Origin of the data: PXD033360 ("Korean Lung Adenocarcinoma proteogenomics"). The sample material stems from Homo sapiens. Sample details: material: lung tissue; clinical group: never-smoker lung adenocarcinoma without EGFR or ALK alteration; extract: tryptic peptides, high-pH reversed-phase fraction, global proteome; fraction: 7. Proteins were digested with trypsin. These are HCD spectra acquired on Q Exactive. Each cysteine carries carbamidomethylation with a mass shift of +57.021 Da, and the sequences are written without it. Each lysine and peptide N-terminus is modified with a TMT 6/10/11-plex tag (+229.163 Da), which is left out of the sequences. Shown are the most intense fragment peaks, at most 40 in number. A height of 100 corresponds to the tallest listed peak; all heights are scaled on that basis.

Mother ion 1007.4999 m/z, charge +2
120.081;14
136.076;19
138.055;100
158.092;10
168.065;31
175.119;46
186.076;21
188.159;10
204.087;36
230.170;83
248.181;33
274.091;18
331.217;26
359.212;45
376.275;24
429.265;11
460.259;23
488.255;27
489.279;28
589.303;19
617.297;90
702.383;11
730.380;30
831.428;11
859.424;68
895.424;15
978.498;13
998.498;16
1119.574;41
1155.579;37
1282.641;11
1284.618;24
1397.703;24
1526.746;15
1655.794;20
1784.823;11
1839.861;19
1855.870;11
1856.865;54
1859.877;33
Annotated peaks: {"175.12": "y1", "489.28": "y4", "895.42": "y7", "1155.58": "y9", "1284.62": "y10", "1397.70": "y11", "1526.75": "y12", "1655.79": "y13", "359.21": "b1", "488.26": "b2", "617.30": "b3", "730.38": "b4", "859.42": "b5", "1119.57": "b7", "1282.64": "b8", "158.09": "y1-NH3", "331.22": "a1", "460.26": "a2", "589.30": "a3", "702.38": "a4", "831.43": "a5", "998.50": "p-H2O^2", "120.08": "imm(F)", "136.08": "imm(Y)", "230.17": "cleaved tag"}
Potential peptides:
1. EEEIEFLYNENTVR	99%
Modifications: only the fixed ones; Chemical formula: C86[13C]4H137N20[15N]O31; Theoretical neutral mass: 2012.9894 Da; Precursor error: -2.1 ppm; Share of listed intensity explained: 64%; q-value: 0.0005; Measured neutral mass: 2012.985 Da